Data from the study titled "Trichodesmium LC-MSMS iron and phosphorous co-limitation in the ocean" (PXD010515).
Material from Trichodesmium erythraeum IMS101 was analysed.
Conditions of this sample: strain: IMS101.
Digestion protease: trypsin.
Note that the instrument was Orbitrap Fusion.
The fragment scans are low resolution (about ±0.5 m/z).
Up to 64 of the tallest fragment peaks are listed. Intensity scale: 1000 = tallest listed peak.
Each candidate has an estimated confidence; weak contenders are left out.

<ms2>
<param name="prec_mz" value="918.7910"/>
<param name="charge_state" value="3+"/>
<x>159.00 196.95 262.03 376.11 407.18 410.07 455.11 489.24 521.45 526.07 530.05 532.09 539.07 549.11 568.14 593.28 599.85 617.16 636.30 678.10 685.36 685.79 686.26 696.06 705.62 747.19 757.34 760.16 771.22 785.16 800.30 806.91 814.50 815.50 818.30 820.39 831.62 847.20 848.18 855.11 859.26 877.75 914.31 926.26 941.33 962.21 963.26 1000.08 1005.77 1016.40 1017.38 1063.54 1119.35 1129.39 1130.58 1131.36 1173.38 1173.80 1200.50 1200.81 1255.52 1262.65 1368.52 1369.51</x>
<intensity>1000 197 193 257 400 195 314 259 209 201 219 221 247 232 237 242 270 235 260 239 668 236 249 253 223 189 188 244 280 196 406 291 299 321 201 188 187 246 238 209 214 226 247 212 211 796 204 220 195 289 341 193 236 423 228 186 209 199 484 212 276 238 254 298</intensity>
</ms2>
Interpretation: SM[+15.9949]TGDPLEDPPVLWAIESDPVLAGTK
Conf.: good
Elemental formula: C122H192N28O42S; Error: +1.5 ppm; Matched intensity: 33%; Bonds covered: 11 of 25; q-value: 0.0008; Measured neutral mass: 2753.351 Da; Residues whose order the peaks leave open: S1-E8, P10-V12, E17-S18, P20-V21, A23-K26
Assigned peaks:
376.11 y4
489.24 y5
685.36 y7
800.30 y8
1016.40 y10
1129.39 y11
1200.50 y12
847.20 b8
962.21 b9
1255.52 b12
1368.52 b13
159.00 imm. W
963.26 b9 M+1
1130.58 y11 M+1